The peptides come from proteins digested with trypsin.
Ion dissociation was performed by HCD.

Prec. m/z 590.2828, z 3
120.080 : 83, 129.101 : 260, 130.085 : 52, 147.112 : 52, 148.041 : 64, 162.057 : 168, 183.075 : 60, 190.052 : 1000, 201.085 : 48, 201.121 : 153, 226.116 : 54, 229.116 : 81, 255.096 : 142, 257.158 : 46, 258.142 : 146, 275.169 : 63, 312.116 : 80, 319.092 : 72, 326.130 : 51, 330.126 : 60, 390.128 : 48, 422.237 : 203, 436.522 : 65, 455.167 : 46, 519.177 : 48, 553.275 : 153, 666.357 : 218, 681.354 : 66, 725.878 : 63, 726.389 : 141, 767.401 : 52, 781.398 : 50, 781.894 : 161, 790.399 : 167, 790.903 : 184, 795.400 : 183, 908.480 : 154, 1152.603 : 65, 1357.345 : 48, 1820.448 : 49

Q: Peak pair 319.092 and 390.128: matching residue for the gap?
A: The gap amounts to 71.036; the matching residue is alanine (A) at residue mass 71.037.

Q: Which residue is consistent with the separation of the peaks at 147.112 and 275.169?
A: With a residue mass of 128.059, glutamine (Q) matches the gap of 128.057.

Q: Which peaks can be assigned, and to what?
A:
ion	m/z
F immonium	120.080
y1-H2O	129.101
y1-NH3	130.085
y1	147.112
a1	162.057
internal EA-H2O	183.075
b1	190.052
internal EA	201.085
internal EV-CO	201.121
internal EV	229.116
b2-CH4SO	255.096
y2-H2O	257.158
y2-NH3	258.142
y2	275.169
internal EAE-H2O	312.116
b2	319.092
b3-CH4SO	326.130
internal EAE	330.126
b3	390.128
y3	422.237
y4	553.275
y5	666.357
y11-H2O^2	681.354
y12^2	725.878
y13-H2O^2	781.398
y13^2	790.399
y13^2+i	790.903
y6	795.400
y7	908.480

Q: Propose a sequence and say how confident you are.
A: [Acetyl]-M[Oxidation]EAEVDKLELMFQK, probability 99%